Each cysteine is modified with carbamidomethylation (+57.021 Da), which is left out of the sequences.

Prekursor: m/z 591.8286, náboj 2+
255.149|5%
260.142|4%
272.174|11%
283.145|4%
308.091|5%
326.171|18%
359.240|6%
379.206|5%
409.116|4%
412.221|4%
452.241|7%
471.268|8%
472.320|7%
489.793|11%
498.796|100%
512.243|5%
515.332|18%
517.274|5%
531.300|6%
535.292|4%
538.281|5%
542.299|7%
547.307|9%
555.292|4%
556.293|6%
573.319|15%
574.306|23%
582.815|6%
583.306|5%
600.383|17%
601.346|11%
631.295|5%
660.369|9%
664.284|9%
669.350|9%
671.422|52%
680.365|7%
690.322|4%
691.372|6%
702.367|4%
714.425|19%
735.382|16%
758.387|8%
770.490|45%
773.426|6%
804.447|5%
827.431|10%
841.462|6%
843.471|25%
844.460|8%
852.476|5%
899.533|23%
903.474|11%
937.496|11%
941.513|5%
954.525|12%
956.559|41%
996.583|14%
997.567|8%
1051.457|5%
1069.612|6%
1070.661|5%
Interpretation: DAPEVAQLLAR
Estimated confidence: 99%
Modified residues: none
Formula: C51H87N15O17
Monoisotopic mass: 1181.6404 Da
Error: +1.9 ppm
Explained intensity: 41%
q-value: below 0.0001
Protein match: DNA mismatch repair protein MutS (mutS, Q1D5J6)
Protein's organism: Myxococcus xanthus
Measured neutral mass: 1181.643 Da
Order taken from the database: D1-A2, A10-R11
Peak labels: 359.240 = y3; 472.320 = y4; 600.383 = y5; 671.422 = y6; 770.490 = y7; 899.533 = y8; 996.583 = y9; 498.796 = y9^2; 937.496 = b9; 489.793 = y9-18^2; 326.171 = internal PEV

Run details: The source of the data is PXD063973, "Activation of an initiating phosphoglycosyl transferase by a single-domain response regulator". Origin (species): Myxococcus xanthus DK 1622. Sample details: strain: DK1622 background; material: cells. The proteins underwent trypsin digestion. The mass spectrometer used was Orbitrap Exploris 480, with HCD as the fragmentation method.